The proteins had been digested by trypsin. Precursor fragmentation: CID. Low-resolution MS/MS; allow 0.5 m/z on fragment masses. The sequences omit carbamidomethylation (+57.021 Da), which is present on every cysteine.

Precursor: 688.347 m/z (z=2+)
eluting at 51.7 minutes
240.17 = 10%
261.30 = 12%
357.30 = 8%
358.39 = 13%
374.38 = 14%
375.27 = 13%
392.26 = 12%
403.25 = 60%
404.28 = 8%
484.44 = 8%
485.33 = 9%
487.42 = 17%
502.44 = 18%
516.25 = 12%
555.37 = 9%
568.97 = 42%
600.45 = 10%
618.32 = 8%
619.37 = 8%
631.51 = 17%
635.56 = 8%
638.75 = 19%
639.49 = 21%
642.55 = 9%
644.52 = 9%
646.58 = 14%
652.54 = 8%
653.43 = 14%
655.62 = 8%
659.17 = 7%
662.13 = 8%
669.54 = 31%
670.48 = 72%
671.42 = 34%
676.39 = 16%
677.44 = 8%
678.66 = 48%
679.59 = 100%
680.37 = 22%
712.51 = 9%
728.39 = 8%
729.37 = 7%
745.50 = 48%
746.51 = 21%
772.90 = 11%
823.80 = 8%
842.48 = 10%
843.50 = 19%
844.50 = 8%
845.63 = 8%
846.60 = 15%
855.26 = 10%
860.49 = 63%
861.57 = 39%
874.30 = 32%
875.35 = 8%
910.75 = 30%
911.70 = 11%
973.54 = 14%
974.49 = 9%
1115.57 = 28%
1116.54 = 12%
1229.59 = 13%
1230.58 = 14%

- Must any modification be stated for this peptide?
  Yes, list cyclisation to pyroglutamate on the N-terminus.

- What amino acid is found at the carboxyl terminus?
  Lysine [K].

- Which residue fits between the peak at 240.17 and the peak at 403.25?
  Observed 163.08, residue mass 163.06, matched to tyrosine (Y).

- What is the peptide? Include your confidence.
  (pyro)-QQYLDNEKINK (firm)

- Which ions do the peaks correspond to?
  261.30	y2
374.38	y3
502.44	y4
631.51	y5
745.50	y6
860.49	y7
973.54	y8
487.42	y8^2
568.97	y9^2
240.17	b2
403.25	b3
516.25	b4
874.30	b7
1115.57	b9
1229.59	b10
357.30	y3-NH3
484.44	y4-H2O
485.33	y4-NH3
842.48	y7-H2O
843.50	y7-NH3
728.39	b6-NH3 or y6-NH3
679.59	p-H2O^2
404.28	b3 13C
746.51	y6 13C
844.50	y7-NH3 13C
861.57	y7 13C
875.35	b7 13C
974.49	y8 13C
1116.54	b9 13C